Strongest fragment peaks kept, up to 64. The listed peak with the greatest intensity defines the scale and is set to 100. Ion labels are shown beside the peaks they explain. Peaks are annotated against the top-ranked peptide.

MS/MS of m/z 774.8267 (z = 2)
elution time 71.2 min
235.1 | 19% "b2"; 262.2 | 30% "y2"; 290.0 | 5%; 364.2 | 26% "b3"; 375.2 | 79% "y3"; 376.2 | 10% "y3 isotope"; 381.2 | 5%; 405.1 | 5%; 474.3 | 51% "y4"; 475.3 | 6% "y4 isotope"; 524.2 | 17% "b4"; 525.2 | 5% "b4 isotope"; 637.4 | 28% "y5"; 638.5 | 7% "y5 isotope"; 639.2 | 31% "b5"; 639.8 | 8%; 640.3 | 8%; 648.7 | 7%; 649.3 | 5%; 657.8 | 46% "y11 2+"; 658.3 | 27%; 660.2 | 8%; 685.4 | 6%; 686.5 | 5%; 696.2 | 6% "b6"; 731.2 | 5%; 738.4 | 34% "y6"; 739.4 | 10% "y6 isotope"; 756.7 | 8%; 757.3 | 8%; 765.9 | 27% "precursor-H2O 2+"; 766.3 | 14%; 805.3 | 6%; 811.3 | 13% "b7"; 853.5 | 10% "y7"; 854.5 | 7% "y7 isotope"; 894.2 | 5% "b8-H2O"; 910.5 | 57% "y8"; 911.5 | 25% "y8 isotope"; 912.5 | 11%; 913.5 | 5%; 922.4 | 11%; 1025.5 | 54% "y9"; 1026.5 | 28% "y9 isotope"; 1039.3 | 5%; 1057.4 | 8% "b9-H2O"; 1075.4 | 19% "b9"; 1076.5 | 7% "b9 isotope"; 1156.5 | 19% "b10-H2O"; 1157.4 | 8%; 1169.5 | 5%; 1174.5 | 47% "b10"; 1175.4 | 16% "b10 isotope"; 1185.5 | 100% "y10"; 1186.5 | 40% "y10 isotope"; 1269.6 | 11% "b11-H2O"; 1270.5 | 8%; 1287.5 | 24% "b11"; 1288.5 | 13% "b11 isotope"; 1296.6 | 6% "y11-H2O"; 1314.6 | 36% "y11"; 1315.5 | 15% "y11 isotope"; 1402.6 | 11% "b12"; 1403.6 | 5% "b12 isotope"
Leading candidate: SFEC(cam)DGDTYVLDK, very strong
Elemental formula: C66H97N15O26S; Theoretical neutral mass: 1547.6450 Da; Precursor mass error: -4.0 ppm; Matched intensity: 85%; Backbone bonds with an ion: 11 of 12; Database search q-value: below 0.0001; Species: Prymnesium parvum; Precursor neutral mass: 1547.639 Da; Order not shown by the fragments: S1-F2

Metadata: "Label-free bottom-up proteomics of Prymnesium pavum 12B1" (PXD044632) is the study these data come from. The sample is from Prymnesium parvum. Bottom-up label-free proteomics of the haptophyte alga Prymnesium parvum strain 12B1, aimed at finding tryptic peptides that confirm expression of the putative giant PKZILLA polyketide synthase proteins. One cell pellet was digested and injected three times as technical replicates. Proteins were digested with trypsin. Acquisition details: instrument Orbitrap Fusion, fragmentation CID. Fragment masses are of low resolution, good to about 0.5 m/z.